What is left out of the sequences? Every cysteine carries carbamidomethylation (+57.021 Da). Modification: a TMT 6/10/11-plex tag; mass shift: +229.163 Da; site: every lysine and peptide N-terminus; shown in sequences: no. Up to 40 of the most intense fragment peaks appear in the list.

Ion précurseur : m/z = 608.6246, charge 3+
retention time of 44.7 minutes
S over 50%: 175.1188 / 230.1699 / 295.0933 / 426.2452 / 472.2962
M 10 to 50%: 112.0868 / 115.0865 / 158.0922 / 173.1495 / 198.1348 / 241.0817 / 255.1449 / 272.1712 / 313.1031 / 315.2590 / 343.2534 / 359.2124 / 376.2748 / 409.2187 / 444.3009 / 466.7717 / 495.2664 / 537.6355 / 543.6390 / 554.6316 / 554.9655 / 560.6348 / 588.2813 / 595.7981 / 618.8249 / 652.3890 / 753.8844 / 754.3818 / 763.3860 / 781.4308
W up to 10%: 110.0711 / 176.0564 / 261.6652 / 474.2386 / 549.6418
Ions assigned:
472.2962: b2
426.2452: y4
230.1699: intact tag
175.1188: y1
343.2534: b1
255.1449: y2-17
272.1712: y2
444.3009: a2
315.2590: a1
112.0868: immonium R-17
409.2187: y4-17
652.3890: b4-64
781.4308: b5-64
158.0922: y1-17
495.2664: y5-98
Best candidate: LEPM(+15.99)ETERS(+79.97)PGPR
Conf.: high
Chemical formula: C70[13C]4H124N20[15N]O28PS
Intensity explained: 55%
Bonds covered: 5 of 12
Neutral mass: 1822.852 Da
Stretches of unproven order: P3-S9, P10-G11

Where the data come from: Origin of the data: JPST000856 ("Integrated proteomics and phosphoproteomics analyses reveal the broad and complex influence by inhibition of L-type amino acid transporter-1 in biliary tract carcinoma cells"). Source species: Homo sapiens. Recorded for this sample: strain: KKU-055; material: biliary tract cancer cells; extract: IMAC phosphopeptide enrichment. Digest: trypsin. MS/MS acquired on Q Exactive.